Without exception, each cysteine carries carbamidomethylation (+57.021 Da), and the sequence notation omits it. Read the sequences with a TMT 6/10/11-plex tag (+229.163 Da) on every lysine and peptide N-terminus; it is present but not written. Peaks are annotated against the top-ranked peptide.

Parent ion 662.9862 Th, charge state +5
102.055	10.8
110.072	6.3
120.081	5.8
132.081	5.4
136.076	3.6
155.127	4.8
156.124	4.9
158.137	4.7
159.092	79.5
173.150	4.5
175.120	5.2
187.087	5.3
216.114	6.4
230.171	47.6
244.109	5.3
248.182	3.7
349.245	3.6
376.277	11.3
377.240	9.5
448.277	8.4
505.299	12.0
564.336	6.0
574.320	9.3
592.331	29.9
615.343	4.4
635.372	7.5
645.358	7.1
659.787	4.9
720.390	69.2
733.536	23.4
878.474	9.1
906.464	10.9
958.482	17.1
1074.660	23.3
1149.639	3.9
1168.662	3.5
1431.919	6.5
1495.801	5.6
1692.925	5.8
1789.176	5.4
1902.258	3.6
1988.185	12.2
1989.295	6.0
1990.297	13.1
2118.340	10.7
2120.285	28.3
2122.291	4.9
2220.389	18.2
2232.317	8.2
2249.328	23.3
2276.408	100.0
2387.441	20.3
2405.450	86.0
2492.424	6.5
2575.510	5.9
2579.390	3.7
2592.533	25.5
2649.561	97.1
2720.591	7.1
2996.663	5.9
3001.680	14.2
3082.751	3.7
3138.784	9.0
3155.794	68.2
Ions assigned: 376.28 is y1+, 733.54 is y2+, 1074.66 is y5+, 1431.92 is y6+, 1789.18 is y7+, 1902.26 is y8+, 1989.30 is y9+, 2118.34 is y10+, 2276.41 is y12+, 2405.45 is y13+, 377.24 is b1+, 448.28 is b2+, 505.30 is b3+, 592.33 is b4+, 720.39 is b6+, 906.46 is b7+, 2387.44 is y13-H2O+, 574.32 is b4-H2O+, 645.36 is b5-H2O+, 349.25 is a1+, 564.34 is a4+, 878.47 is a7+, 216.11 is GW-CO internal, 244.11 is GW internal, 102.06 is Imm-E, 120.08 is Imm-F, 159.09 is Imm-W, 230.17 is tag ion, 1990.30 is y9+ 13C
Sequence: FAGSAGWEGTESLKKPEDKK - 0.99
Calculated mass: 3309.8947 Da; Precursor error: -0.0 ppm; Explained intensity: 59%; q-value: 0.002; From protein: Protein Red (IK, Q13123); Protein positions: 414-433; Taxon: Homo sapiens; Measured neutral mass: 3309.895 Da; Order not fixed by the main ion series: A5-G6, G9-T10, P16-D18

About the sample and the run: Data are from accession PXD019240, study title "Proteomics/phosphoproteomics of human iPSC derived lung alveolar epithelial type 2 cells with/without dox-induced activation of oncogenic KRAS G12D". The analysed material came from Homo sapiens. Sample conditions: strain: iPSC line with NKX2-1 GFP and SFTPC tdTomato reporters; material: iPSC-derived alveolar epithelial type 2 cells; genotype: doxycycline-inducible KRAS G12D in AAVS1; extract: whole proteome; tmt mix: doxycycline vs vehicle. Proteolysis was carried out with trypsin. Which instrument? Q Exactive HF-X. Fragments with a clear isotope pattern were recalculated as singly charged ions.